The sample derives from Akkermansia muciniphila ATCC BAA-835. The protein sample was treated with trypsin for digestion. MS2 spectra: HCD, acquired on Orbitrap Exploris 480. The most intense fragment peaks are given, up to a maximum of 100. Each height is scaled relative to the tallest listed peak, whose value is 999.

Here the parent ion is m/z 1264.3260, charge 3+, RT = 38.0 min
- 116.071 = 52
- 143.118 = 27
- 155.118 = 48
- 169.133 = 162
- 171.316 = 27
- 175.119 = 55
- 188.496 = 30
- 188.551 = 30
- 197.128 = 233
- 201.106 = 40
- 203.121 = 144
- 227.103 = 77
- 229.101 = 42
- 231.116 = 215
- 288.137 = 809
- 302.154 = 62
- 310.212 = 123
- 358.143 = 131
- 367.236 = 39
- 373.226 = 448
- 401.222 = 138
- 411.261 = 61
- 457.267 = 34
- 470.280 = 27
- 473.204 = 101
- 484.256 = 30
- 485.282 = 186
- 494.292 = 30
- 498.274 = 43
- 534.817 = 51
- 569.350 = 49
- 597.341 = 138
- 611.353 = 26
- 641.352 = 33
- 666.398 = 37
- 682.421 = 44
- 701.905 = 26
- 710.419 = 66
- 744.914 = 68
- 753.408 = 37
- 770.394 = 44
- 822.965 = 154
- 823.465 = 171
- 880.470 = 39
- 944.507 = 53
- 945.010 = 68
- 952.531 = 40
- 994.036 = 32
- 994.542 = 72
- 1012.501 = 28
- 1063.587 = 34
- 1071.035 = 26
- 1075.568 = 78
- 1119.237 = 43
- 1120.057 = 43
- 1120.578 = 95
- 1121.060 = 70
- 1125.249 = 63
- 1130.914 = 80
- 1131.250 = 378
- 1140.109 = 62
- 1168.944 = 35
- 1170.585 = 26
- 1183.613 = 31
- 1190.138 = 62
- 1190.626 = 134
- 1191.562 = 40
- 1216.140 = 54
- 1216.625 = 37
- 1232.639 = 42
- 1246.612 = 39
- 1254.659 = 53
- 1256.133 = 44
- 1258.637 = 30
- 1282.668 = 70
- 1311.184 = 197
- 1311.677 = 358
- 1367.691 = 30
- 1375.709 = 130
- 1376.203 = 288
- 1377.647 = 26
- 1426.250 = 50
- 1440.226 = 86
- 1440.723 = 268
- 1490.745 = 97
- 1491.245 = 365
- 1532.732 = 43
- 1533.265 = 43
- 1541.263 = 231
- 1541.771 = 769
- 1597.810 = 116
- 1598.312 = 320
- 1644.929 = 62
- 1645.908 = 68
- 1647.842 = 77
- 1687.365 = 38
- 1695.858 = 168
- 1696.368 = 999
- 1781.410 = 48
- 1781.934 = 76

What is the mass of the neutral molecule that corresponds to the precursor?
3789.956 Da, found by subtracting 1.00728 from the m/z and multiplying the difference by 3.

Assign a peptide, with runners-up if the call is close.
VMGLPVITTEEGGQTQYVQDGVSGYIVPVRNSAAVR
Assignment confidence: 99%

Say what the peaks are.
mz,ion
175.119,y1
203.121,a2
231.116,b2
288.137,b3
302.154,int. MGL
310.212,int. LPV
367.236,int. GLPV
373.226,a4
401.222,b4
411.261,int. PVIT
470.280,a5
485.282,y9²⁺
498.274,b5
534.817,y10²⁺
569.350,a6
597.341,b6
641.352,int. PVITTE
710.419,b7
744.914,y14²⁺
822.965,y16²⁺
823.465,y16²⁺+i
880.470,y17²⁺
944.507,y18²⁺
945.010,y18²⁺+i
952.531,y9-NH3
994.036,y19²⁺
994.542,y19²⁺+i
1075.568,y20²⁺
1170.585,b11
1190.138,y22²⁺
1258.637,parent-NH3³⁺
1282.668,y24²⁺
1311.184,y25²⁺
1311.677,y25²⁺+i
1375.709,y26²⁺
1376.203,y26²⁺+i
1440.226,y27²⁺
1440.723,y27²⁺+i
1490.745,y28²⁺
1532.732,y29-NH3²⁺
1541.263,y29²⁺
1541.771,y29²⁺+i
1597.810,y30²⁺
1598.312,y30²⁺+i
1644.929,y16
1687.365,y32-NH3²⁺
1695.858,y32²⁺

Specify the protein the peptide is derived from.
Glycosyl transferase group 1 (Amuc_0638, B2UPJ8), residues 298 to 333.

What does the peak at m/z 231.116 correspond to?
m/z 231.116: b2, the first 2 residues (VM), charge 1+.